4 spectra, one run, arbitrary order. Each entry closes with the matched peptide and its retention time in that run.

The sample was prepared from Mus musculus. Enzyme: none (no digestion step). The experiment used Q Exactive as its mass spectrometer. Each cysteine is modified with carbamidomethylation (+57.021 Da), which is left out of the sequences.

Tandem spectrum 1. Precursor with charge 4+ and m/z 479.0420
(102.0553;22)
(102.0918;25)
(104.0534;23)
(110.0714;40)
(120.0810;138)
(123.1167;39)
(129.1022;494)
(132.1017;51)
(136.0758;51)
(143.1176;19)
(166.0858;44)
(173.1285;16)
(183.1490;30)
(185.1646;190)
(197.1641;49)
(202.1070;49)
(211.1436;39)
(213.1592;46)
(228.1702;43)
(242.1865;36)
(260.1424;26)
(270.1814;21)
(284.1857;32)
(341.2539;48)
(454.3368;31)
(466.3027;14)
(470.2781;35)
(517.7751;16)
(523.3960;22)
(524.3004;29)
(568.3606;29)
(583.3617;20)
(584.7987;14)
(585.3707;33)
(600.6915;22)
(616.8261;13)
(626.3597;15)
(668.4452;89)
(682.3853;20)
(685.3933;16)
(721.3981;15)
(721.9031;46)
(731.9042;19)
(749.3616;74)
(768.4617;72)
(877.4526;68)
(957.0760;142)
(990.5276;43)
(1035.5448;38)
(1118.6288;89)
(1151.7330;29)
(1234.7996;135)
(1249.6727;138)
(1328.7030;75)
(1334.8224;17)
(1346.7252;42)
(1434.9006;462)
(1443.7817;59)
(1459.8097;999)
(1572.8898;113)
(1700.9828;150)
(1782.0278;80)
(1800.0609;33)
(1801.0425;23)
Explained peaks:
y1	132.1017
y6	749.3616
y7	877.4526
y8	990.5276
y9	1118.6288
y10	1249.6727
y12	1459.8097
y13	1572.8898
y14	1700.9828
y15	1800.0609
y15^3+	600.6915
b2	213.1592
b3	341.2539
b4	454.3368
b15	1782.0278
y10-NH3^2+	616.8261
y12-H2O^2+	721.3981
y12-NH3^2+	721.9031
b11-NH3	1234.7996
a2	185.1646
precursor^2+	957.0760
int. IP-CO	183.1490
int. IP	211.1436
int. VK	228.1702
int. KI	242.1865
int. MK	260.1424
int. PLMK	470.2781
int. PLMKI	583.3617
imm(E)	102.0553
imm(M)	104.0534
Possible sequences:
  LVKIPLMKIKSMRENL | 99%
RT (min): 44.0

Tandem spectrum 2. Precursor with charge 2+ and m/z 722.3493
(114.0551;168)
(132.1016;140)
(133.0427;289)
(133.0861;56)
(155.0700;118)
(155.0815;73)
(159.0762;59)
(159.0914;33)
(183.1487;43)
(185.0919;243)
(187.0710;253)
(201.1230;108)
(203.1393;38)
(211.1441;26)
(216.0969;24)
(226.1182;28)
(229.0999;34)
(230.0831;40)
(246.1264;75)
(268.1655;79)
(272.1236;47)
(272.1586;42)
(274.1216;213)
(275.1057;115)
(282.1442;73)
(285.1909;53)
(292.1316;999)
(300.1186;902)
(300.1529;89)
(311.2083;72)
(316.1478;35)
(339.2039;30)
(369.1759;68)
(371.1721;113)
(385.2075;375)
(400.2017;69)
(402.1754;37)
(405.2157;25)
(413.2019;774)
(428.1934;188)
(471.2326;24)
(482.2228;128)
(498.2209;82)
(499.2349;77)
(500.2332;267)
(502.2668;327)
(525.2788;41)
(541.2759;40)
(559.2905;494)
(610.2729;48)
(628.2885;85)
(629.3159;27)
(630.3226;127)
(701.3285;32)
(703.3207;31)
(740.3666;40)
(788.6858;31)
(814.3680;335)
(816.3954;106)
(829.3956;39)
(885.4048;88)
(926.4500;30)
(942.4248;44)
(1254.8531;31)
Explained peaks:
y1	132.1016
y2	292.1316
y3	405.2157
y4	502.2668
y5	559.2905
y6	630.3226
y7	816.3954
b1	114.0551
b2	185.0919
b3	300.1186
b4	413.2019
b5	500.2332
b6	628.2885
b7	814.3680
b8	885.4048
b9	942.4248
y2-H2O	274.1216
b5-H2O	482.2228
b6-H2O	610.2729
a3	272.1236
a4	385.2075
int. GP	155.0815
int. AD-CO	159.0762
int. PL-CO	183.1487
int. AD	187.0710
int. IS	201.1230
int. PL	211.1441
int. SQ	216.0969
int. AGP	226.1182
int. GPL	268.1655
int. ADI	300.1529
int. DIS	316.1478
int. AGPL	339.2039
int. PLC	371.1721
int. SQW	402.1754
int. GPLC	428.1934
imm(C(cam))	133.0427
imm(W)	159.0914
Possible sequences:
  [Acetyl]-AADISQWAGPLCL | 99%
RT (min): 94.5

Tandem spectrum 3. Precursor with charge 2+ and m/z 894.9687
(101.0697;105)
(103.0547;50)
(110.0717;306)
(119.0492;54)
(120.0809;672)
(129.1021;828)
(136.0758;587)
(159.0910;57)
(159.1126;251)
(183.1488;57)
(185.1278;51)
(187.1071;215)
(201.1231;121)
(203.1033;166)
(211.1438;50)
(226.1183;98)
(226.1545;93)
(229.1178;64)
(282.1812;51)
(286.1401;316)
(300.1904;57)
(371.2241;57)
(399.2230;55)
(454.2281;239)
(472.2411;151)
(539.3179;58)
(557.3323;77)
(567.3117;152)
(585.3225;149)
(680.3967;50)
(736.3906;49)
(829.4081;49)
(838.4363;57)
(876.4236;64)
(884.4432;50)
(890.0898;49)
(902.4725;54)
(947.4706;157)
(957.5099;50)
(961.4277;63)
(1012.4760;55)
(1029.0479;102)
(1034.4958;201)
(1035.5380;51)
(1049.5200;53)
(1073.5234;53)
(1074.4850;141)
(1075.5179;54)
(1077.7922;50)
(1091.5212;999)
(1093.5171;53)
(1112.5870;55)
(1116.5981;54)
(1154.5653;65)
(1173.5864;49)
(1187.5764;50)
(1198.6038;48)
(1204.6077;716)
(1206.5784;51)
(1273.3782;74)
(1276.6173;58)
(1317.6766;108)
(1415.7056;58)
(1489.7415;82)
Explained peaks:
y7	876.4236
y8	947.4706
y9	1034.4958
y10	1091.5212
y11	1204.6077
y12	1317.6766
y14	1489.7415
b2	187.1071
b3	300.1904
b5	472.2411
b6	585.3225
b14	1415.7056
b16^2+	829.4081
y2-NH3	229.1178
y10-H2O	1073.5234
y10-NH3	1074.4850
y11-NH3	1187.5764
b3-H2O	282.1812
b5-H2O	454.2281
b6-H2O	567.3117
b7-H2O	680.3967
a2	159.1126
int. LGD	286.1401
int. ILGS	371.2241
int. LGDI	399.2230
imm(Q)	101.0697
Possible sequences:
  SVLGDILGSAMRNTQNL | 99%
RT (min): 73.9

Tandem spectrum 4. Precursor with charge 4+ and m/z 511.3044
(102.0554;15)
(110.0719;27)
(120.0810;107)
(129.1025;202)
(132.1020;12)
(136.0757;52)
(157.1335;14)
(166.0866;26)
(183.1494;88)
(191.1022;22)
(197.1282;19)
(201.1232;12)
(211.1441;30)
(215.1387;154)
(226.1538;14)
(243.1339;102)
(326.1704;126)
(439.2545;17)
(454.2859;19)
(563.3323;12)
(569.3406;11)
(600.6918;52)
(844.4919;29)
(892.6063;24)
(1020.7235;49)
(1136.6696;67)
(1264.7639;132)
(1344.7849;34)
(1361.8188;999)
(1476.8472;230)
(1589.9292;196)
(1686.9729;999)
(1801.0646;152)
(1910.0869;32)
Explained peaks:
y1	166.0866
y9	1136.6696
y10	1264.7639
y11	1361.8188
y12	1476.8472
y13	1589.9292
y14	1686.9729
y15^3+	600.6918
b2	243.1339
y11-NH3	1344.7849
a2	215.1387
int. LP-CO	183.1494
int. LP	211.1441
int. PK	226.1538
int. PID	326.1704
int. LPID	439.2545
imm(E)	102.0554
imm(F)	120.0810
Possible sequences:
  IELPIDPKLNKRRGFVF | 99%
RT (min): 50.3